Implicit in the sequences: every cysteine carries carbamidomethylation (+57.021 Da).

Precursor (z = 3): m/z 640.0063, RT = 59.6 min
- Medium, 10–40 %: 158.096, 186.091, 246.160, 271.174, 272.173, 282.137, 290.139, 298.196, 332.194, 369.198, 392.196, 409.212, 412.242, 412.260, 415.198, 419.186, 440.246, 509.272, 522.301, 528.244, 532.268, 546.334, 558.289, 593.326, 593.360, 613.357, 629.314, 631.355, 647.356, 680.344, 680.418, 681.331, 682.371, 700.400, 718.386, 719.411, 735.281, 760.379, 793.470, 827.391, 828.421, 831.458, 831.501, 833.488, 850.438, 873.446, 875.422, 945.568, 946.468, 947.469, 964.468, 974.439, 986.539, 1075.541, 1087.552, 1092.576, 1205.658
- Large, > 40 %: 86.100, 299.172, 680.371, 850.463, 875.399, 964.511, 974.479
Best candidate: NALLWDLQNGLSALYAR [99%]
PTMs: none | Calculated monoisotopic mass: 1917.0108 Da | Intensity explained: 35% | Bond coverage: 12 of 16 | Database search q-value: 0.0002 | Precursor neutral mass: 1916.997 Da
Peak identities: 246.160 = y2+; 409.212 = y3+; 522.301 = y4+; 680.371 = y6+; 793.470 = y7+; 850.463 = y8+; 964.511 = y9+; 1092.576 = y10+; 1205.658 = y11+; 186.091 = b2+; 299.172 = b3+; 412.260 = b4+; 392.196 = y3-NH3+; 1075.541 = y10-NH3+; 271.174 = a3+; 415.198 = int LWD

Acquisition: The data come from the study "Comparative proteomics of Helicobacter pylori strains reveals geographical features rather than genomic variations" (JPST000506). Conditions of this sample: organism: Helicobacter pylori. The enzyme used for digestion was trypsin.